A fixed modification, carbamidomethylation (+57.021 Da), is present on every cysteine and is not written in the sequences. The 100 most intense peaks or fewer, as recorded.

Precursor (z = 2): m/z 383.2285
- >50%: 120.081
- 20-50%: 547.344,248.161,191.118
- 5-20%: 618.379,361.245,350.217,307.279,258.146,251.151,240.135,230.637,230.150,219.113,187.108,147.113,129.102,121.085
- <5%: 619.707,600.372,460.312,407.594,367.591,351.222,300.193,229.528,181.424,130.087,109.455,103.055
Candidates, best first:
#1 FASVLTK: 99%
Calculated mass: 764.4432 Da | Error: -1.0 ppm | Cleavages seen: 6 of 6 | Precursor neutral mass: 764.442 Da | Stretches of unproven order: none
Annotated peaks: 147.113 -> y1 +K, 248.161 -> y2 +T, 361.245 -> y3 +L, 460.312 -> y4 +V, 547.344 -> y5 +S, 618.379 -> y6 +A, 219.113 -> b2 +FA, 129.102 -> y1-H2O, 130.087 -> y1-NH3, 230.150 -> y2-H2O, 600.372 -> y6-H2O, 191.118 -> a2, 187.108 -> int. SV, 240.135 -> int. ASV-H2O, 258.146 -> int. ASV, 300.193 -> int. SVL, 120.081 -> F immonium, 121.085 -> F immonium isotope

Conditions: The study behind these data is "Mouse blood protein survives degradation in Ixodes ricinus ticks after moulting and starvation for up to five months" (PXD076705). Taxonomy: Ixodes ricinus. Sample conditions: material: whole tick protein extract (pooled ticks). The protease used was trypsin. MS2 spectra: HCD, acquired on Q Exactive HF.